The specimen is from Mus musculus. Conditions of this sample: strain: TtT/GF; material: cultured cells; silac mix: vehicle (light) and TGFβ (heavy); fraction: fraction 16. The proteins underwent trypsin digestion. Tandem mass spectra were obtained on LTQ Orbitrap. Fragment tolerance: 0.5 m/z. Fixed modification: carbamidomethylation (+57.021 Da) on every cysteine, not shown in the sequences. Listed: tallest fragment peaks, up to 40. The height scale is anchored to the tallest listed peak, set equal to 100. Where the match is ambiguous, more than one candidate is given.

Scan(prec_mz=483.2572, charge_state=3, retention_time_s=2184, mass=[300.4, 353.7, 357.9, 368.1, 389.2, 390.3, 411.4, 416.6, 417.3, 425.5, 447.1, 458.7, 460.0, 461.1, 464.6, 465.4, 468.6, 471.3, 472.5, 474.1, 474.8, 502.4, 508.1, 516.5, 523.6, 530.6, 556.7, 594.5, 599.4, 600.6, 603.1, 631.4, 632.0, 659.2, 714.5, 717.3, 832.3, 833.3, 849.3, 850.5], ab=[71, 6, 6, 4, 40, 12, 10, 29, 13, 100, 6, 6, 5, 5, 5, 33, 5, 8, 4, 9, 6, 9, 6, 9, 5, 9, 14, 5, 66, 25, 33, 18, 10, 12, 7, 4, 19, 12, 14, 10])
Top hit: WGPNHAADPIITR, 75%
Measured neutral mass: 1446.750 Da
What each peak is:
425.5 → b8++
300.4 → y5++
599.4 → y5
389.2 → y3
603.1 → y11++
832.3 → b8-NH3
631.4 → y12++
849.3 → b8
390.3 → y3 isotope
833.3 → b8-NH3 isotope
850.5 → b8 isotope
530.6 → b10++
502.4 → y4
474.1 → b9++
714.5 → y6
357.9 → y6++
717.3 → b7-NH3